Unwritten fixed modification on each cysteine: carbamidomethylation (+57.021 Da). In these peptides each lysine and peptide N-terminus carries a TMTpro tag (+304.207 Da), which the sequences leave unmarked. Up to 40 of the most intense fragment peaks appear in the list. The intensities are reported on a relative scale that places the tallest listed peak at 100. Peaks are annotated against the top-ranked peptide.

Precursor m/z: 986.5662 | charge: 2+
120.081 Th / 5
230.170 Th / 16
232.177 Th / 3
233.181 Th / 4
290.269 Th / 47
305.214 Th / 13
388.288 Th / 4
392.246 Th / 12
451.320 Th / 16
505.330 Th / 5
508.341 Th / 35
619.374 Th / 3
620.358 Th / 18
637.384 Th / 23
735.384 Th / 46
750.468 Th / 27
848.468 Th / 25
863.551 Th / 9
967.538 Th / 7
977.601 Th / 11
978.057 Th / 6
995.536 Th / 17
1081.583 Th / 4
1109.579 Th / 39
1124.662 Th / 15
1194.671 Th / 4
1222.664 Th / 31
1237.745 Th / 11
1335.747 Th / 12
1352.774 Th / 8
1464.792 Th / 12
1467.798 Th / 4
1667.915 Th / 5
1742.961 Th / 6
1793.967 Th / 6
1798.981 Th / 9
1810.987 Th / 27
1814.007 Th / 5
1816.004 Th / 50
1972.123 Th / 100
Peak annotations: 451.320 -> y1, 508.341 -> y2, 637.384 -> y3, 750.468 -> y4, 863.551 -> y5, 977.601 -> y6, 1124.662 -> y7, 1237.745 -> y8, 619.374 -> y8^2+, 1352.774 -> y9, 1467.798 -> y10, 392.246 -> b1, 505.330 -> b2, 620.358 -> b3, 735.384 -> b4, 848.468 -> b5, 995.536 -> b6, 1109.579 -> b7, 1222.664 -> b8, 1335.747 -> b9, 1464.792 -> b10, 967.538 -> a6, 1081.583 -> a7, 1194.671 -> a8, 978.057 -> precursor-NH3^2+, 1972.123 -> precursor, 120.081 -> immonium F, 305.214 -> whole tag
Top candidate: SLDDIFNILEGK
How sure: 0.99
PTMs: only the fixed ones
Chemical formula: C77[13C]14H148N16[15N]4O27
Calculated monoisotopic mass: 1971.1174 Da
Mass error: +0.2 ppm
Explained intensity: 74%
Backbone bonds with an ion: 11 of 11
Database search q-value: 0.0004
Measured neutral mass: 1971.118 Da
Stretches of unproven order: none

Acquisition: The material is from Python bivittatus. Sample conditions: material: heart ventricle tissue; mixed: pooled feeding timepoints (TMT multiplex). Peptides were produced with trypsin as the protease. The instrument in this experiment was Q Exactive HF-X. Note that fragments of known charge are reported as if singly charged.